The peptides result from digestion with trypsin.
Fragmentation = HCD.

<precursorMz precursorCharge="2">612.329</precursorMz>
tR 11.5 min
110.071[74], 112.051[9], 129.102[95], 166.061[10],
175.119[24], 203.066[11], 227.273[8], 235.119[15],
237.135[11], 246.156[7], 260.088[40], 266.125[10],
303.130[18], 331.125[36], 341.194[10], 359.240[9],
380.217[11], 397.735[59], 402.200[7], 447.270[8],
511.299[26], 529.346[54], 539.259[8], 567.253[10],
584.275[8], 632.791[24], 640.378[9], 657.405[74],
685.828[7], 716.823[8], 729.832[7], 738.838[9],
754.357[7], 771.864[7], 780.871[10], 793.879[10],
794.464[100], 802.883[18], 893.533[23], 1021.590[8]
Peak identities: 110.071: imm. H, 175.119: y1, 203.066: b2, 237.135: internal VH, 246.156: y2, 260.088: b3, 266.125: internal HQ, 303.130: a4, 331.125: b4, 359.240: y3, 397.735: y7++, 447.270: y8++, 511.299: y10++, 529.346: y5, 539.259: a6, 567.253: b6, 640.378: y6-NH3, 657.405: y6, 794.464: y7, 893.533: y8, 1021.590: y10
Leading candidate: SDGAVHQGIIAR
Estimated probability: 0.99
Modifications: none
Elemental formula: C51H86N18O17
Calculated monoisotopic mass: 1222.6418 Da
Bonds covered: 9 of 11
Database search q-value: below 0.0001
Precursor neutral mass: 1222.643 Da